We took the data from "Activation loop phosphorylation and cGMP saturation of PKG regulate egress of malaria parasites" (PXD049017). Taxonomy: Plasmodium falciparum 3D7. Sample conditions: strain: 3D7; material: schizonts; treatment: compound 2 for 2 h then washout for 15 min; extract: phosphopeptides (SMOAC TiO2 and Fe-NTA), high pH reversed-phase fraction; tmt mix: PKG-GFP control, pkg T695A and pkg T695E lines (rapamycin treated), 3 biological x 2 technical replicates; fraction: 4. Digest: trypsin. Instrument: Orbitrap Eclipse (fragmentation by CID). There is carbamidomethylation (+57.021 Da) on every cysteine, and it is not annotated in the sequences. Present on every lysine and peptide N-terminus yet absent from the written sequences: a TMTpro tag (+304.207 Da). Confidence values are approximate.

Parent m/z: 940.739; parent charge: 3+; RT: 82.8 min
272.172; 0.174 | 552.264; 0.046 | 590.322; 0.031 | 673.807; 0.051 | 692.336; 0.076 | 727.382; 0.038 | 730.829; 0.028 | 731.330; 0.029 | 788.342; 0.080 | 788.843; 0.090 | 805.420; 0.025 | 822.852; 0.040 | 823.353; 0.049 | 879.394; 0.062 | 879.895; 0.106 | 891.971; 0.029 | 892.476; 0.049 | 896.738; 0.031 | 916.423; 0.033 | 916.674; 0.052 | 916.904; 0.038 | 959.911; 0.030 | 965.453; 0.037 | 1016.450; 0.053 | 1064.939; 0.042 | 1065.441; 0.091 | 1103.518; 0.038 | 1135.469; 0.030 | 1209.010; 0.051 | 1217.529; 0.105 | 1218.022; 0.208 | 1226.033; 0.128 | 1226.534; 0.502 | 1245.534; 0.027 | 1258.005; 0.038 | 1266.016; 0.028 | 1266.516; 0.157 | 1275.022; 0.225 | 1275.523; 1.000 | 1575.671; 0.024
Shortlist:
  GNNHFNDNENDS[+79.9663]ICIGTFDPR	firm
Elemental formula: C108[13C]7H172N33[15N]2O44PS
Monoisotopic mass: 2819.1931 Da
Intensity explained: 44%
Cleavages seen: 10 of 20
Organism: Plasmodium falciparum
Measured neutral mass: 2819.195 Da
Stretches of unproven order: G1-N3, F5-D7, N8-E9, S12-I13, G16-D19, P20-R21
Fragment ions:
272.172	y2
692.336	y6
805.420	y7
965.453	y8
1245.534	y10
590.322	b3
727.382	b4
1103.518	b7
552.264	b7++
673.807	b9++
730.829	b10++
1575.671	b11
788.342	b11++
1064.939	b15++
1275.022	b19++
822.852	b12-H3PO4++
879.394	b13-H3PO4++
1135.469	b17-NH3++
1226.033	b19-H3PO4++
1266.016	b19-H2O++
1266.516	b19-NH3++
731.330	b10++ isotope
788.843	b11++ isotope
823.353	b12-H3PO4++ isotope
879.895	b13-H3PO4++ isotope
1065.441	b15++ isotope